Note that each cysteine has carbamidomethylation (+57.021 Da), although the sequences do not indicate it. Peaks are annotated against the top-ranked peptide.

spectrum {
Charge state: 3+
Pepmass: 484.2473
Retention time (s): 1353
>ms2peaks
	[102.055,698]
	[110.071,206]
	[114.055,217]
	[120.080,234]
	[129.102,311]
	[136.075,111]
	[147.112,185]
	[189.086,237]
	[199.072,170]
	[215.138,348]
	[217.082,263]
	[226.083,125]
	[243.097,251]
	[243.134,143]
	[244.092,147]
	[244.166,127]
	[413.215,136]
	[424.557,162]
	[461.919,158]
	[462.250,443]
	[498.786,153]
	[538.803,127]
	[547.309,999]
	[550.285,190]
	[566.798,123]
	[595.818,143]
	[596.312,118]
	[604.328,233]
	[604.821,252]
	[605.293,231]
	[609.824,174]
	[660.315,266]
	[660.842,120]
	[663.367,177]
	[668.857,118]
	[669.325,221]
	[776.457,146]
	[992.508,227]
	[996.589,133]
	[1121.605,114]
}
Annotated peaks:
147.112	y1
498.786	y8^2
547.309	y9^2
604.328	y10^2
668.857	y11^2
244.092	b2
129.102	y1-18
538.803	y9-17^2
595.818	y10-17^2
226.083	b2-18
102.055	immonium E
110.071	immonium H
Match: (carb)-AENPSLENHRIK
How sure: strong
Lower-ranked matches: none found
Monoisotopic mass: 1449.7324 Da
Intensity explained: 39%
From protein: Importin subunit alpha-4 (KPNA3, O00505)
Protein positions: 2-13
Species: Homo sapiens
Order taken from the database: S5-I11

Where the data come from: Sample origin: Homo sapiens. The protein sample was treated with trypsin for digestion. Dissociation method: HCD.